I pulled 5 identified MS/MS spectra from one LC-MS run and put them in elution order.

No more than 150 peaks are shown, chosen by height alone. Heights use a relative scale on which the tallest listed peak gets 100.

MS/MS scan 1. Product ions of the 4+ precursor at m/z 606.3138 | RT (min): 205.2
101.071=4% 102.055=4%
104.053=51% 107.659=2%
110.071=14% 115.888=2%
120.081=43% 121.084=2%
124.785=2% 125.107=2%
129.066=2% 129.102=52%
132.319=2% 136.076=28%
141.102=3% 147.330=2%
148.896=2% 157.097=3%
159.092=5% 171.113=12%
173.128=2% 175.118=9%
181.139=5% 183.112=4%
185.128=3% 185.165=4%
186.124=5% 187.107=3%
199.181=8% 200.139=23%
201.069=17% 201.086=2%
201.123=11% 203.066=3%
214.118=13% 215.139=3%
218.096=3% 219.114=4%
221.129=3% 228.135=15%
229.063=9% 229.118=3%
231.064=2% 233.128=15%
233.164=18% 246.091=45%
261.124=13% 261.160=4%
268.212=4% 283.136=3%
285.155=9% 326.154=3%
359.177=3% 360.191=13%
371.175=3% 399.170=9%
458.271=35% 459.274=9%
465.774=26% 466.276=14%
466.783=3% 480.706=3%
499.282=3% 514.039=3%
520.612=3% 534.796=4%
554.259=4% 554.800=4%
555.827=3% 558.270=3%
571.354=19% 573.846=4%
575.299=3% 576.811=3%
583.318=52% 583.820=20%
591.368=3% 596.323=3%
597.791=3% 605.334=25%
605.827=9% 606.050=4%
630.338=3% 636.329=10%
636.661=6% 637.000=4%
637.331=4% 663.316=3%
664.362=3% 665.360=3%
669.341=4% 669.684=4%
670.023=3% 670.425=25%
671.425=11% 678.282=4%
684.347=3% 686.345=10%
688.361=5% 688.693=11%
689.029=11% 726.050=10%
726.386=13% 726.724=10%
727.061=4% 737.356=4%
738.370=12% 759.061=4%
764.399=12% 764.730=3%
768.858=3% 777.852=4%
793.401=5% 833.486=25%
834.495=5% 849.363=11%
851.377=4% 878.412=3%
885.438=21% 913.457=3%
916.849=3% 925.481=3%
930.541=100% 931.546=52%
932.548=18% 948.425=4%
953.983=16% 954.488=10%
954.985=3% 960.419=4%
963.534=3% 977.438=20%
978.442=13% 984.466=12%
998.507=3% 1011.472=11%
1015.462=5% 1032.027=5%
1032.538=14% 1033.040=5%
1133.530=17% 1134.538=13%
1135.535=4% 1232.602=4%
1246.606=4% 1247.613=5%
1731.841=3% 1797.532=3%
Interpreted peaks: 175.12 y(1) +R, 458.27 y(4) +PSV, 571.35 y(5) +L, 670.43 y(6) +V, 833.49 y(7) +Y, 930.54 y(8) +P, 465.77 y(8)^2, 925.48 y(16)^2, 953.98 y(17)^2 +G, 636.33 y(17)^3, 1032.03 y(19)^2 +GV, 688.36 y(19)^3, 726.05 y(20)^3 +L, 246.09 b(2) +MN, 359.18 b(3) +L, 221.13 y(4)-17^2, 664.36 y(12)-17^2, 229.06 b(2)-17, 399.17 b(4)-17, 737.36 b(14)-18^2, 218.10 a(2), 101.07 int GA-28, 129.07 int GA, 129.10 int GV-28, 157.10 int GV, 171.11 int LG, 186.12 int GK, 187.11 int SV, 200.14 int NL-28, 214.12 int GVG, 228.14 int NL, 233.13 int PY-28, 261.12 int PY, 285.16 int NLG, 360.19 int PYV, 104.05 Imm-M, 136.08 Imm-Y, 459.27 y(4)+i, 466.28 y(8)^2+i, 636.66 y(17)^3+i, 637.00 y(17)^3+2i, 637.33 y(17)^3+3i, 671.43 y(6)+i, 688.69 y(19)^3+i, 689.03 y(19)^3+2i, 726.39 y(20)^3+i, 726.72 y(20)^3+2i, 727.06 y(20)^3+3i, 834.50 y(7)+i, 931.55 y(8)+i, 932.55 y(8)+2i, 954.49 y(17)^2+i, 954.99 y(17)^2+2i
First choice: MNLGVGAYRDDNGKPYVLPSVR picked at isotope +1 [probable, 90%]
Calculated monoisotopic mass: 2420.2271 Da | Residues the ladder does not order: M1-N2, G4-V5, A7-K14, P19-V21

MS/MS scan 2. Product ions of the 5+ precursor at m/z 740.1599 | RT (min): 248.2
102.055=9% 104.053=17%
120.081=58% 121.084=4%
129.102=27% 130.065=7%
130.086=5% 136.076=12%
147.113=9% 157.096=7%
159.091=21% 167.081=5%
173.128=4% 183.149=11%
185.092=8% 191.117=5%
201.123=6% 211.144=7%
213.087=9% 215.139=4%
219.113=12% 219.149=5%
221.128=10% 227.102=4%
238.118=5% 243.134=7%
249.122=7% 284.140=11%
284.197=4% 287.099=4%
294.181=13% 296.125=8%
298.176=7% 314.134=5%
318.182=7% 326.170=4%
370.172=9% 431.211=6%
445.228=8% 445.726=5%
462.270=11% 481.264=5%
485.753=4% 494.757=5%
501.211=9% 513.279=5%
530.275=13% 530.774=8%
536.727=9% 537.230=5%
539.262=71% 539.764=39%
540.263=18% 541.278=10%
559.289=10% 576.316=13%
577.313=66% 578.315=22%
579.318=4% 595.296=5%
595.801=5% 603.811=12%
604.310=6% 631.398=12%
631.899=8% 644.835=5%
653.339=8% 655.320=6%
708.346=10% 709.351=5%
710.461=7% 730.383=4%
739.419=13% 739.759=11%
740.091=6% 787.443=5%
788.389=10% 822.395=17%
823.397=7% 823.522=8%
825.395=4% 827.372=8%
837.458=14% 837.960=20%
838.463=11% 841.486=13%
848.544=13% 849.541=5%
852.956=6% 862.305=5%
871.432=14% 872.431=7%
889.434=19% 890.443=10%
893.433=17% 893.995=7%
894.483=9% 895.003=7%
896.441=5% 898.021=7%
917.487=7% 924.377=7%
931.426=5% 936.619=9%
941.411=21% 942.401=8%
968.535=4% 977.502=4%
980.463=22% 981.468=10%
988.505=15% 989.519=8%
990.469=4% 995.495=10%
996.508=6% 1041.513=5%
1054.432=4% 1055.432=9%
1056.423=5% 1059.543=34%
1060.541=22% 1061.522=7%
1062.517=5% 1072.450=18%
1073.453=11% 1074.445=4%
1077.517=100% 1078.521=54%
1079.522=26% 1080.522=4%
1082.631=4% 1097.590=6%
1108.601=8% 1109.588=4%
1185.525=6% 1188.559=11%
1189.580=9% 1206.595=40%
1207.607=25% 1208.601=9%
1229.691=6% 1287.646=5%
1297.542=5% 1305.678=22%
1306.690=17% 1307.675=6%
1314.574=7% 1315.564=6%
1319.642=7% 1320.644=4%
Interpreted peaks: 147.11 y(1) +K, 294.18 y(2) +F, 577.31 y(4) +PW, 708.35 y(5) +M, 822.40 y(6) +N, 893.43 y(7) +A, 980.46 y(8) +S, 1077.52 y(9) +P, 539.26 y(9)^2, 1319.64 y(11) +LE, 462.27 b(4), 576.32 b(5) +N, 788.39 b(7) +PD, 889.43 b(8) +T, 445.23 b(8)^2, 988.51 b(9) +V, 494.76 b(9)^2, 1059.54 b(10) +A, 530.28 b(10)^2, 603.81 b(11)^2 +F, 1305.68 b(12) +V, 653.34 b(12)^2, 129.10 y(1)-18, 130.09 y(1)-17, 1188.56 y(10)-18, 559.29 b(5)-17, 871.43 b(8)-18, 485.75 b(9)-18^2, 1189.58 b(11)-17, 595.30 b(11)-17^2, 644.84 b(12)-17^2, 157.10 int PS-28, 167.08 int PS-18, 173.13 int TV-28, 183.15 int PI-28, 185.09 int PS, 191.12 int AF-28, 201.12 int TV, 211.14 int PI, 213.09 int PD, 215.14 int LE-28, 219.11 int AF, 227.10 int EP, 243.13 int LE, 284.14 int PW, 287.10 int NGD, 296.13 int PDT-18, 298.18 int PIS, 314.13 int PDT, 318.18 int VAF, 370.17 int PSAN, 501.21 int PSANM, 541.28 int PISGW, 655.32 int PISGWN, 102.06 Imm-E, 104.05 Imm-M, 120.08 Imm-F, 136.08 Imm-Y, 159.09 Imm-W, 121.08 Imm-F+i, 445.73 b(8)^2+i, 530.77 b(10)^2+i, 539.76 y(9)^2+i, 540.26 y(9)^2+2i, 578.32 y(4)+i, 579.32 y(4)+2i, 595.80 b(11)-17^2+i, 604.31 b(11)^2+i, 709.35 y(5)+i, 823.40 y(6)+i, 872.43 b(8)-18+i, 890.44 b(8)+i, 981.47 y(8)+i, 1060.54 b(10)+i, 1078.52 y(9)+i, 1079.52 y(9)+2i, 1080.52 y(9)+3i, 1306.69 b(12)+i, 1320.64 y(11)+i
First choice: KIGYNPDTVAFVPISGWNGDNMLEPSANMPWFK picked at isotope +1 [probable, 85%]; or KIGYNPDTVAFVPISGWN(deam)GDNMLEPSANMPWFK [outside chance, 5%]
Calculated monoisotopic mass: 3694.7589 Da | Residues the ladder does not order: K1-Y4, P6-D7, P13-M22, L23-E24, P30-W31

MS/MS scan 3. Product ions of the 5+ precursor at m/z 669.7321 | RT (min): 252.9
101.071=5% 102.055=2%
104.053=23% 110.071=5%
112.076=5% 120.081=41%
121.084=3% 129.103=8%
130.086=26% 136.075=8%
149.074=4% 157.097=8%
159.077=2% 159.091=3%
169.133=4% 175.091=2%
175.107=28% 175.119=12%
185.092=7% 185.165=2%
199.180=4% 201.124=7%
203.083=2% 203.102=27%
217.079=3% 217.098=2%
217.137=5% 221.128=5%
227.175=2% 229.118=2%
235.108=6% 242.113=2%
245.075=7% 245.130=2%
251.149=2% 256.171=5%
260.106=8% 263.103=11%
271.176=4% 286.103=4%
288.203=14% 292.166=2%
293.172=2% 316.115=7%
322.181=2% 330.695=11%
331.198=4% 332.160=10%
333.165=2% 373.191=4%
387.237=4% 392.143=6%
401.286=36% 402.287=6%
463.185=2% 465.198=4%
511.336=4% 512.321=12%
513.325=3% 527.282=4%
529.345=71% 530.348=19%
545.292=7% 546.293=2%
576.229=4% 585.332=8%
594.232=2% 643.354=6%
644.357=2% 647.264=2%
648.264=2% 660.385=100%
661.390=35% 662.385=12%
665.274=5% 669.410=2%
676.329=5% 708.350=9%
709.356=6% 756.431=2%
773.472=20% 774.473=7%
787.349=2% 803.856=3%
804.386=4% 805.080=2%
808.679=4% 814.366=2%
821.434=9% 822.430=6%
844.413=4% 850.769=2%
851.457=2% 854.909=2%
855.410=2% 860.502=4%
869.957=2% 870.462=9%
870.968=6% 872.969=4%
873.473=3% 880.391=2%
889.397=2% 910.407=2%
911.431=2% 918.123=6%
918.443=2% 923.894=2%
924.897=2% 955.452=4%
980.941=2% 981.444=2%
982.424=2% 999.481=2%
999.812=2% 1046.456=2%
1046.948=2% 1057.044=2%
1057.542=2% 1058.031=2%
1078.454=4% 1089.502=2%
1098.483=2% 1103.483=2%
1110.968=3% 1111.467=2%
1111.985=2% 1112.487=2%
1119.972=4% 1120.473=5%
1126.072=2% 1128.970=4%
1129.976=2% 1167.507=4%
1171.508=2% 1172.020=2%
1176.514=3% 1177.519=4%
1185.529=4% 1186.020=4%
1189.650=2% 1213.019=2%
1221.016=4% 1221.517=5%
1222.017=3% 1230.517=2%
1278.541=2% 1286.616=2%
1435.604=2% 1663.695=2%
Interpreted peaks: 175.12 y(1) +R, 288.20 y(2) +L, 401.29 y(3) +L, 529.35 y(4) +Q, 660.39 y(5) +M, 330.70 y(5)^2, 773.47 y(6) +I, 387.24 y(6)^2, 1189.65 y(10), 1057.04 y(18)^2, 203.10 b(2) +TT, 465.20 b(4) +FD, 594.23 b(5) +E, 665.27 b(6) +A, 271.18 y(2)-17, 511.34 y(4)-18, 512.32 y(4)-17, 643.35 y(5)-17, 185.09 b(2)-18, 332.16 b(3)-18, 576.23 b(5)-18, 647.26 b(6)-18, 923.89 b(17)-18^2, 1221.02 b(22)-18^2, 175.11 a(2), 322.18 a(3), 175.09 int AM-28, 199.18 int LI-28, 201.12 int LS, 203.08 int AM, 217.08 int SE, 217.14 int IM-28, 227.18 int LI, 229.12 int DL, 235.11 int FD-28, 245.08 int DE, 245.13 int IM, 251.15 int LH, 260.11 int MQ, 263.10 int FD, 292.17 int YK, 316.12 int DEA, 373.19 int IMQ, 392.14 int FDE, 463.19 int FDEA, 101.07 Imm-Q, 102.06 Imm-E, 104.05 Imm-M, 110.07 Imm-H, 120.08 Imm-F, 136.08 Imm-Y, 121.08 Imm-F+i, 331.20 y(5)^2+i, 333.17 b(3)-18+i, 402.29 y(3)+i, 513.33 y(4)-17+i, 530.35 y(4)+i, 644.36 y(5)-17+i, 661.39 y(5)+i, 774.47 y(6)+i, 1057.54 y(18)^2+i, 1221.52 b(22)-18^2+i, 1222.02 b(22)-18^2+2i
First choice: TTFDEAMADLHTLSEDSYKDSTLIMQLLR [probable, 90%]
Calculated monoisotopic mass: 3343.5952 Da | Precursor error: +8.6 ppm | Residues the ladder does not order: F3-D4, M7-H11, T12-K19, D20-L23

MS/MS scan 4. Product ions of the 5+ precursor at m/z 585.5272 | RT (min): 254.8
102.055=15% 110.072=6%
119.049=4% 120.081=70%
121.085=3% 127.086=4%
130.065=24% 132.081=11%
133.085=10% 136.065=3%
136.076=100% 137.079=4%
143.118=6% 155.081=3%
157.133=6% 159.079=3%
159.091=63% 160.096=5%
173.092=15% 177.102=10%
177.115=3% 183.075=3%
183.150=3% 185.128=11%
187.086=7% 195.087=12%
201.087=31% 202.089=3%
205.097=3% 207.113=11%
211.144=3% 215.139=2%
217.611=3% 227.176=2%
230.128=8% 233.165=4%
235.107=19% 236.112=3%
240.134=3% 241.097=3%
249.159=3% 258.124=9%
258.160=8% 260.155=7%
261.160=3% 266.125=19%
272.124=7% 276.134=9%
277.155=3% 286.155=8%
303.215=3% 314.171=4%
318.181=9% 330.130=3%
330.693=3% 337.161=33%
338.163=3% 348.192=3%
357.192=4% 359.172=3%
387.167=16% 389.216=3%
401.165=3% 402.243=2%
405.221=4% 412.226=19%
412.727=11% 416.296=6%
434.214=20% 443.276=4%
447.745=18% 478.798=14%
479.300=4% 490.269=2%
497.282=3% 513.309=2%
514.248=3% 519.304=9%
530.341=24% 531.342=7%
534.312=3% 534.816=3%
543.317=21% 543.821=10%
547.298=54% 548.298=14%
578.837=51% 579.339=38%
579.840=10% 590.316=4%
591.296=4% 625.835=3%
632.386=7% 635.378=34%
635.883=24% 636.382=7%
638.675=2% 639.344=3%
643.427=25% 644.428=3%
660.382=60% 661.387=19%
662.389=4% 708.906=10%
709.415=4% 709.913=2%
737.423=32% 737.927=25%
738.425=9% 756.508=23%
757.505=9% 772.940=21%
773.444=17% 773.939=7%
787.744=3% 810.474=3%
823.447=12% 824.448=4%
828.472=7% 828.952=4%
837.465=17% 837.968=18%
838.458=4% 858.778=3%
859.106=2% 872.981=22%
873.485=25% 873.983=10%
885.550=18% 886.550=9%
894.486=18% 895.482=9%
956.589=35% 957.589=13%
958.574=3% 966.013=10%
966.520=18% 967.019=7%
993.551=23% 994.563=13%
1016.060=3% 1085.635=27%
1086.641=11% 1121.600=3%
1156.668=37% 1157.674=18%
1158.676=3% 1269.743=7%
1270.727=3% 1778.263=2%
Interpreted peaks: 303.22 y(2) +RK, 416.30 y(3) +L, 530.34 y(4) +N, 643.43 y(5) +L, 756.51 y(6) +L, 885.55 y(7) +E, 443.28 y(7)^2, 956.59 y(8) +A, 478.80 y(8)^2, 1085.64 y(9) +E, 543.32 y(9)^2, 1156.67 y(10) +A, 578.84 y(10)^2, 1269.74 y(11) +L, 635.38 y(11)^2, 708.91 y(12)^2 +F, 737.42 y(13)^2 +G, 772.94 y(14)^2 +A, 837.47 y(15)^2 +E, 872.98 y(16)^2 +A, 966.01 y(17)^2 +W, 195.09 b(2) +GH, 266.13 b(3) +A, 337.16 b(4) +A, 434.21 b(5) +P, 217.61 b(5)^2, 547.30 b(6) +I, 660.38 b(7) +L, 330.69 b(7)^2, 823.45 b(8) +Y, 412.23 b(8)^2, 894.49 b(9) +A, 447.75 b(9)^2, 993.55 b(10) +V, 497.28 b(10)^2, 590.32 b(11)^2 +W, 625.84 b(12)^2 +A, 513.31 y(4)-17, 534.31 y(9)-18^2, 828.95 y(15)-17^2, 519.30 a(6), 632.39 a(7), 157.13 int LA-28, 173.09 int AE-28, 177.10 int GF-28, 183.08 int AE-18, 183.15 int PI-28, 185.13 int LA, 201.09 int AE, 205.10 int GF, 207.11 int YA-28, 211.14 int PI, 227.18 int IL, 230.13 int WA-28, 233.17 int FL-28, 235.11 int YA, 240.13 int AAP, 249.16 int LY-28, 258.12 int WA, 258.16 int VW-28, 261.16 int FL, 272.12 int AEA, 276.13 int AGF, 277.16 int LY, 286.16 int VW, 314.17 int LAE, 318.18 int GFL, 330.13 int EAE, 348.19 int LYA, 357.19 int AVW, 387.17 int WAE, 389.22 int AGFL, 401.17 int AEAE, 102.06 Imm-E, 110.07 Imm-H, 120.08 Imm-F, 136.08 Imm-Y, 159.09 Imm-W, 121.09 Imm-F+i, 137.08 Imm-Y+i, 160.10 Imm-W+i, 202.09 int AE+i, 236.11 int YA+i, 338.16 b(4)+i, 412.73 b(8)^2+i, 479.30 y(8)^2+i, 531.34 y(4)+i, 534.82 y(9)-18^2+i, 543.82 y(9)^2+i, 548.30 b(6)+i, 579.34 y(10)^2+i, 579.84 y(10)^2+2i, 635.88 y(11)^2+i, 636.38 y(11)^2+2i, 644.43 y(5)+i, 661.39 b(7)+i, 662.39 b(7)+2i, 737.93 y(13)^2+i, 738.43 y(13)^2+2i, 757.51 y(6)+i, 773.44 y(14)^2+i, 773.94 y(14)^2+2i, 824.45 b(8)+i, 837.97 y(15)^2+i, 873.49 y(16)^2+i, 873.98 y(16)^2+2i, 886.55 y(7)+i, 895.48 b(9)+i, 957.59 y(8)+i, 966.52 y(17)^2+i, 967.02 y(17)^2+2i, 1086.64 y(9)+i, 1157.67 y(10)+i, 1158.68 y(10)+2i
First choice: GHAAPILYAVWAEAGFLAEAELLNLRK [probable, 90%]
Calculated monoisotopic mass: 2922.5756 Da | Precursor error: +8.2 ppm | Residues the ladder does not order: G1-H2, R26-K27

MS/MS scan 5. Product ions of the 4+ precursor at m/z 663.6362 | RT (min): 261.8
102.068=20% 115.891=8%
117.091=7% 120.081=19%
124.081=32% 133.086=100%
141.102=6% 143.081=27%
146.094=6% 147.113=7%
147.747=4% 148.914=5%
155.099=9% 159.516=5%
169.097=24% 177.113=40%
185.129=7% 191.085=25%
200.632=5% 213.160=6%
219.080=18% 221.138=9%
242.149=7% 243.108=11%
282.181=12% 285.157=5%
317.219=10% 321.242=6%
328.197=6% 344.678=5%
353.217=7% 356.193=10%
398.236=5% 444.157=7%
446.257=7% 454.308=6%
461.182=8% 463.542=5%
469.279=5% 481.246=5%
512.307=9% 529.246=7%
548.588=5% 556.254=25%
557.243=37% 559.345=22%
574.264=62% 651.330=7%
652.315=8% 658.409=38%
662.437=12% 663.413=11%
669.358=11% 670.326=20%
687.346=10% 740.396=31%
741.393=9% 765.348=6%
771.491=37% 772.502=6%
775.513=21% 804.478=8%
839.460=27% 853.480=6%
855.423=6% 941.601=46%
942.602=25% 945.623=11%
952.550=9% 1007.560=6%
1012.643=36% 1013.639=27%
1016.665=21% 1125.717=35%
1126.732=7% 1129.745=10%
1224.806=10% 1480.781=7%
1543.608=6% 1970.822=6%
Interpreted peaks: 147.11 y(1) +K, 317.22 y(3) +GL, 446.26 y(4) +E, 559.35 y(5) +L, 658.41 y(6) +V, 771.49 y(7) +I, 941.60 y(9) +GL, 1012.64 y(10) +A, 1125.72 y(11) +I, 1224.81 y(12) +V, 219.08 b(2) +SM, 461.18 b(5) +AGN, 574.26 b(6) +I, 687.35 b(7) +I, 855.42 b(9) +PA, 444.16 b(5)-17, 556.25 b(6)-18, 557.24 b(6)-17, 670.33 b(7)-17, 191.09 a(2), 141.10 int PA-28, 169.10 int PA, 185.13 int AI, 213.16 int VI, 242.15 int IAG, 243.11 int AGN, 282.18 int IPA, 285.16 int GNI, 353.22 int PAIA, 356.19 int AGNI, 398.24 int GNII, 942.60 y(9)+i, 1013.64 y(10)+i
First choice: SMAGNIIPAIATTNAVIAGLIVLEGLK picked at isotope +1 [probable, 90%]
Calculated monoisotopic mass: 2649.5139 Da | Residues the ladder does not order: S1-M2, A3-N5, P8-A9, I10-A15, G19-L20, G25-L26

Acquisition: Organism(s): Homo sapiens. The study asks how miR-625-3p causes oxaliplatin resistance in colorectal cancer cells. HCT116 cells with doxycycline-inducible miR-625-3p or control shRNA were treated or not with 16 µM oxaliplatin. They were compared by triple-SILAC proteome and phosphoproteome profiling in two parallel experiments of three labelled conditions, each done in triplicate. SILAC-labelled cell lysates mixed 1:1:1, LysC/trypsin digestion, TiO2 phosphopeptide enrichment (three rounds); nanoLC C18 50 cm, 250 min gradient, Q Exactive DDA Top10 (phospho) or Top12 (proteome); MaxQuant. Experimental condition: strain: HCT116; material: cells; medium: SILAC RPMI 1640 with dialysed fetal bovine serum; method: triple SILAC, Q Exactive DDA Top12 proteome. The protease here was trypsin. Fragmented by HCD.